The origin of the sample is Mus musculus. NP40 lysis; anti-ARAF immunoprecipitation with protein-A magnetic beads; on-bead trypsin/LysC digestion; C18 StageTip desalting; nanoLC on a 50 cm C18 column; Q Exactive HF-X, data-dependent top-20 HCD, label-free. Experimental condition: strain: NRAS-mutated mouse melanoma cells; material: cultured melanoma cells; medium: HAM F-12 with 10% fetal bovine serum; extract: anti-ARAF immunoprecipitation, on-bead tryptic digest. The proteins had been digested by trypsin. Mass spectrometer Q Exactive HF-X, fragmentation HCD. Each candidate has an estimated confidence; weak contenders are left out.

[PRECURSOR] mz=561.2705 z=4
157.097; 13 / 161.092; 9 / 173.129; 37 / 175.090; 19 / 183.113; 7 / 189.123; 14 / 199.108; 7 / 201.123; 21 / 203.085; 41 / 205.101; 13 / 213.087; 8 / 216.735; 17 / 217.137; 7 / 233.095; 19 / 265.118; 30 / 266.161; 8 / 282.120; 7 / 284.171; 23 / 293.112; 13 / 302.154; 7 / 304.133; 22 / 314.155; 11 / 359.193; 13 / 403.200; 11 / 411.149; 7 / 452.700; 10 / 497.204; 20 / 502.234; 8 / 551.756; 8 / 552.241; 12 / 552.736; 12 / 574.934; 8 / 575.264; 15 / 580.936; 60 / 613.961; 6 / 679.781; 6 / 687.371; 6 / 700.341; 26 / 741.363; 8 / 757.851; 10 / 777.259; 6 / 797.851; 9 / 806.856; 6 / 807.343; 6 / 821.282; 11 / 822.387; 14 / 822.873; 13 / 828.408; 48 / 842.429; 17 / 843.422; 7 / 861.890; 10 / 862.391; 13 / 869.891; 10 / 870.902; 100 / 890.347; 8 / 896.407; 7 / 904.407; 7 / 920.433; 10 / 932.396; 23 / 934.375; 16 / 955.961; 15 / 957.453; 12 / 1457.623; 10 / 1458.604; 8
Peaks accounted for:
  173.129 a2
  183.113 b2-18
  201.123 b2
  266.161 y2-18
  284.171 y2
  302.154 internal MAV
  304.133 internal TMA
  314.155 b3-18
  403.200 b4
  580.936 y15(3+)
  613.961 y16(3+)
  700.341 y12(2+)
  757.851 y13(2+)
  861.890 y15-18(2+)
  862.391 y15-17(2+)
  870.902 y15(2+)
  920.433 y16(2+)
  955.961 y17(2+)
Top candidate: VTMAVPEDLREACSNENVHK, probable, 90%
Mods: none; Elemental formula: C92H152N28O33S2; Error: +0.5 ppm; Protein match: RNA-binding protein FXR2 (Fxr2, Q9WVR4); Location: 139-158; Stretches of unproven order: V1-T2, P6-E7, L9-V18, H19-K20